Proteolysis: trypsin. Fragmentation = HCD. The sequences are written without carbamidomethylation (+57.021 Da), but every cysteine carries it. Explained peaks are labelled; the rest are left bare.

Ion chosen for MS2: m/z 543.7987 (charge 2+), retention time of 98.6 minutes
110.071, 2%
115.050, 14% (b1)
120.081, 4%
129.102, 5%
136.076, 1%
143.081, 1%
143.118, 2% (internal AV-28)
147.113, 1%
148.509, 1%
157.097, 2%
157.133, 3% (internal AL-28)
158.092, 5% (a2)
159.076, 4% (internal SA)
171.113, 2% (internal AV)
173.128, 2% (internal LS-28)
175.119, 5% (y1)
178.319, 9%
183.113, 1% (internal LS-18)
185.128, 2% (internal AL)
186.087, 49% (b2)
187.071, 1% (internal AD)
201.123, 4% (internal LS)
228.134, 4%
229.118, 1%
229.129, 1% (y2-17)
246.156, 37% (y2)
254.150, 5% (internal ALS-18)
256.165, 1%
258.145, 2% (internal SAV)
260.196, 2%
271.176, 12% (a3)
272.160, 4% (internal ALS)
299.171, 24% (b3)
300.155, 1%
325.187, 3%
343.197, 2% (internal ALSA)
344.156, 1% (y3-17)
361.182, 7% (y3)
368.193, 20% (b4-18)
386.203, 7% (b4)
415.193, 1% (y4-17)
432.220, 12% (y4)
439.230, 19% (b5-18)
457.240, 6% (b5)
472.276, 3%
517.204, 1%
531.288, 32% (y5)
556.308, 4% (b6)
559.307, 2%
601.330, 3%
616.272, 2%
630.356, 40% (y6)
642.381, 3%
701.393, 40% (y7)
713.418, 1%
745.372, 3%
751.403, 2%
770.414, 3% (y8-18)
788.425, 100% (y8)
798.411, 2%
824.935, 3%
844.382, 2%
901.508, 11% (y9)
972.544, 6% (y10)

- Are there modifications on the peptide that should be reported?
  Yes, list carbamylation on the N-terminus.

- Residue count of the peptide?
  A total of 11 residues.

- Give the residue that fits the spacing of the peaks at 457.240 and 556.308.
  A gap of 99.068 fits valine (V), residue mass 99.068.

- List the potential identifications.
  1. (+43.01)-AALSAVVADAR - 0.90